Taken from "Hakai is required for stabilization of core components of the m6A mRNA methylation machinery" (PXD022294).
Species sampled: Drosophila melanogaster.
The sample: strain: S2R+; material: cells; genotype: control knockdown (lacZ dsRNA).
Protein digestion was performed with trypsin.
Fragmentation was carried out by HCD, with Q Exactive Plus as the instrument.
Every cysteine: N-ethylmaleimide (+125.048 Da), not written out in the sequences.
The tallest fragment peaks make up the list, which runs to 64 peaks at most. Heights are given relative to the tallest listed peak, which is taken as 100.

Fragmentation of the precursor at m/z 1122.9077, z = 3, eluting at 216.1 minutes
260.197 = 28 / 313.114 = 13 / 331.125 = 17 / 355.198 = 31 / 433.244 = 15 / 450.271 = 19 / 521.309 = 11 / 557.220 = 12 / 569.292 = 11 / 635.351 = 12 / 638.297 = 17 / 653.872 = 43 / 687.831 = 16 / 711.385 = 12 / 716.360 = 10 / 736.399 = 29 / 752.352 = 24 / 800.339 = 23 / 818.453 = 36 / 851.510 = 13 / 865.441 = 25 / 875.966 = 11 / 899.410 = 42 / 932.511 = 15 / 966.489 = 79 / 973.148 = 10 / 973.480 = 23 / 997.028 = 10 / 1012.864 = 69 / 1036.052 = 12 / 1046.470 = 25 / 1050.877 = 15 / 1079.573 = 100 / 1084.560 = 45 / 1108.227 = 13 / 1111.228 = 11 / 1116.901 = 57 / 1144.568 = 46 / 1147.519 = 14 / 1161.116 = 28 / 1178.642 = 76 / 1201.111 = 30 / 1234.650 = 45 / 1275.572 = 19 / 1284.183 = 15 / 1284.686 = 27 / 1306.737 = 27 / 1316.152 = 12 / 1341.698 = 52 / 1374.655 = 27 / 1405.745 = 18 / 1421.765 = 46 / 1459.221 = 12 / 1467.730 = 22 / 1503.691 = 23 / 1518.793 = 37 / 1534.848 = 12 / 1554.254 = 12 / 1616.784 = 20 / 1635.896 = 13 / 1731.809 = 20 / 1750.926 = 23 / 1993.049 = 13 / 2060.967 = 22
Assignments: y2 +LK at 260.197, y3 +W(+3.99) at 450.271, y4 +A at 521.309, y5 +N at 635.351, y6 +T at 736.399, y7 +E at 865.441, y8 +T at 966.489, y9 +I at 1079.573, y10 +V at 1178.642, y11 +K at 1306.737, y11^2+ at 653.872, y12 +D at 1421.765, y12^2+ at 711.385, y13 +L at 1534.848, y14 +T at 1635.896, y14^2+ at 818.453, y15 +D at 1750.926, y15^2+ at 875.966, y16^2+ +I at 932.511, y17 +E at 1993.049, y17^2+ at 997.028, y20^2+ +TQV at 1161.116, y21^2+ +F at 1234.650, y22^2+ +V at 1284.183, y23^2+ +D at 1341.698, y24^2+ +K at 1405.745, y26^2+ +PE at 1518.793, y26^3+ at 1012.864, y27^3+ +N at 1050.877, y28^3+ +T at 1084.560, b3 +DTN at 331.125, b5 +PE at 557.220, b7 +KD at 800.339, b8 +V at 899.410, b9 +F at 1046.470, b10 +T at 1147.519, b11^2+ +Q at 638.297, b12 +V at 1374.655, b12^2+ at 687.831, b13 +E at 1503.691, b13^2+ at 752.352, b14 +I at 1616.784, b15 +D at 1731.809, b17^2+ +TL at 973.480, b18 +D at 2060.967, b20^2+ +KV at 1144.568, b21^2+ +I at 1201.111, b23^2+ +TE at 1316.152, b26^2+ +TNA at 1459.221, b27^2+ +W(+3.99) at 1554.254, y3-NH3 at 433.244, b3-H2O at 313.114, precursor-H2O^3+ at 1116.901, int. PEK at 355.198, int. PEKDV at 569.292, int. PEKDVF at 716.360, y22^2+ isotope at 1284.686
Interpretation: DTNPEKDVFTQVEIDTLDKVITETNAW(+3.99)LK
Chance of being right: 0.90
Other possibilities: none close
Elemental formula: C148H236N36O53
Intensity explained: 94%
Bonds covered: 26 of 28
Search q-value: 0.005
Precursor neutral mass: 3365.701 Da
Order taken from the database: P4-E5, L28-K29